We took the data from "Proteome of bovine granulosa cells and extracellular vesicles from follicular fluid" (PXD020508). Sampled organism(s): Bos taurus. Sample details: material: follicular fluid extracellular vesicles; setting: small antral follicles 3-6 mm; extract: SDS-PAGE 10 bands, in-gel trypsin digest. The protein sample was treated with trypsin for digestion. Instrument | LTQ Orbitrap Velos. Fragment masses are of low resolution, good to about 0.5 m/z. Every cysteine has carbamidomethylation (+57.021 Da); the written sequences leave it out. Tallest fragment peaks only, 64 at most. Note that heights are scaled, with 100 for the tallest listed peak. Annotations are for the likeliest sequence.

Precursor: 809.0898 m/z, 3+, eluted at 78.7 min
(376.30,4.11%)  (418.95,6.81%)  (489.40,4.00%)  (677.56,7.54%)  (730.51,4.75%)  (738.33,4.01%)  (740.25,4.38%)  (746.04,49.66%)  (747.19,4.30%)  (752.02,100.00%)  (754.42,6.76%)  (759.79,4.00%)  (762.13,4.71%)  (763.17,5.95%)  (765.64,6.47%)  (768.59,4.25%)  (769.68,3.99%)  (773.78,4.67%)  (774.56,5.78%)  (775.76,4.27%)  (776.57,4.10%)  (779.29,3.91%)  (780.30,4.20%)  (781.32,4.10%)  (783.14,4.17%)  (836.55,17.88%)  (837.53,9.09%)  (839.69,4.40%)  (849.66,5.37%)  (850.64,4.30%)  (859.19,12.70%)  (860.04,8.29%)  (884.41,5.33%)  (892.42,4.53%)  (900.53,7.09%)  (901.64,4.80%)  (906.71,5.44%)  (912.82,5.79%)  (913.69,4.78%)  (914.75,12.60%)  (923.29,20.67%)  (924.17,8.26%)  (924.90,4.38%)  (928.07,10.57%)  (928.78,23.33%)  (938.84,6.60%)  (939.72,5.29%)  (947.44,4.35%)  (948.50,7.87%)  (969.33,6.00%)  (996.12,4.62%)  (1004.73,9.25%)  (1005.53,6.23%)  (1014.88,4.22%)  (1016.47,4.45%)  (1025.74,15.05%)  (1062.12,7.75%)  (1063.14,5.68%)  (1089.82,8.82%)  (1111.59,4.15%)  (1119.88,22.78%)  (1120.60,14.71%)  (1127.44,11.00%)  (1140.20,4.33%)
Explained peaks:
mz,ion
376.30,y3+
489.40,y4+
730.51,y6+
900.53,y8+
928.78,y16++
1127.44,y20++
752.02,y20+++
1025.74,b19++
1089.82,b20++
1140.20,b21++
746.04,y20-H2O+++
1120.60,b11-H2O+
901.64,y8+ M+1
Suggested sequence: ATPQDGLRLGEEEEGIQLLQTK (confidence 0.99)
Modifications: none
Formula: C103H173N29O38
Precursor error: -0.8 ppm
Backbone bonds with an ion: 8 of 21
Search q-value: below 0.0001
Taxon: Bos taurus